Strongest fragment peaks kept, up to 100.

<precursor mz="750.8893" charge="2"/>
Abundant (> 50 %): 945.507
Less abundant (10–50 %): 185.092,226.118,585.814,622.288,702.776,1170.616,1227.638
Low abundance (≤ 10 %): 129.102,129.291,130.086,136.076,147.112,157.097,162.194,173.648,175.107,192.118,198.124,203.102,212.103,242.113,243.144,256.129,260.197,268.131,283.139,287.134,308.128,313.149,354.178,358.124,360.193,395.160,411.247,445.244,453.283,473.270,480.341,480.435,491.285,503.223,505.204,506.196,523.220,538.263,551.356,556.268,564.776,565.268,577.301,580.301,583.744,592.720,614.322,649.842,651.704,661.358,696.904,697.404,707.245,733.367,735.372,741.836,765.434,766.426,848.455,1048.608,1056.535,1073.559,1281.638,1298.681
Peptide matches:
* TTAGPQPLLVQSC(cm)K [99%]
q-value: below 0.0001
Order taken from the database: none
Fragment annotation: 129.102 -> y1-H2O; 130.086 -> y1-NH3; 147.112 -> y1; 175.107 -> a2; 185.092 -> b2-H2O; 198.124 -> int. PQ-CO; 203.102 -> b2; 226.118 -> int. PQ; 256.129 -> b3-H2O; 283.139 -> int. GPQ; 308.128 -> y2; 313.149 -> b4-H2O; 354.178 -> int. AGPQ; 395.160 -> y3; 505.204 -> y4-H2O; 506.196 -> y4-NH3; 523.220 -> y4; 538.263 -> b6-H2O; 551.356 -> int. PLLVQ; 556.268 -> b6; 577.301 -> y10-NH3^2+; 585.814 -> y10^2+; 614.322 -> y11^2+; 622.288 -> y5; 649.842 -> y12^2+; 735.372 -> y6; 848.455 -> y7; 945.507 -> y8; 1056.535 -> y9-NH3; 1073.559 -> y9; 1170.616 -> y10; 1227.638 -> y11; 1281.638 -> y12-NH3; 1298.681 -> y12

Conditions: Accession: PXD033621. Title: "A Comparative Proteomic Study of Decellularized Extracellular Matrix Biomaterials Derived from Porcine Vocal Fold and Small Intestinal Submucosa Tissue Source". Taxonomy: Sus scrofa. Recorded for this sample: material: vocal fold; treatment: native (not decellularized). Proteolysis was carried out with trypsin. Acquisition instrument: Orbitrap Fusion.